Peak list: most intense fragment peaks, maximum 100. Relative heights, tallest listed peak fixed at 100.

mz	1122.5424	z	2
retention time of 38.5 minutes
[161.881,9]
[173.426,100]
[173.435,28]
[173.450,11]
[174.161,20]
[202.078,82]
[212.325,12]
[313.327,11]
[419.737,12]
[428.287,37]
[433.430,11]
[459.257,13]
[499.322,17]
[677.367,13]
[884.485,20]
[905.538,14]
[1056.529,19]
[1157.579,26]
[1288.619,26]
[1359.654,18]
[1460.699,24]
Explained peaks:
428.287: y4
1157.579: y12
1288.619: y13
1460.699: y15
884.485: y9
1056.529: y11
1359.654: y14
499.322: y5
Sequences that fit: {"LQGQDEITAMTGDGVNDAPALK": "90%"}
PTMs: none
Elemental formula: C93H154N26O36S
Monoisotopic mass: 2243.0740 Da
Precursor error: -1.7 ppm
Explained intensity: 36%
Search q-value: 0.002
Protein match: Calcium-transporting ATPase (atp2a1l, A0A1S3NFL1)
Position in protein: 689-710
Organism: Salmo salar
Measured neutral mass: 2243.070 Da
Cleavage: one end was not made by the enzyme

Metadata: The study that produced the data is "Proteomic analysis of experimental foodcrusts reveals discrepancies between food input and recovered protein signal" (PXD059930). Digestion: trypsin. Spectra were recorded on Orbitrap Fusion using HCD fragmentation.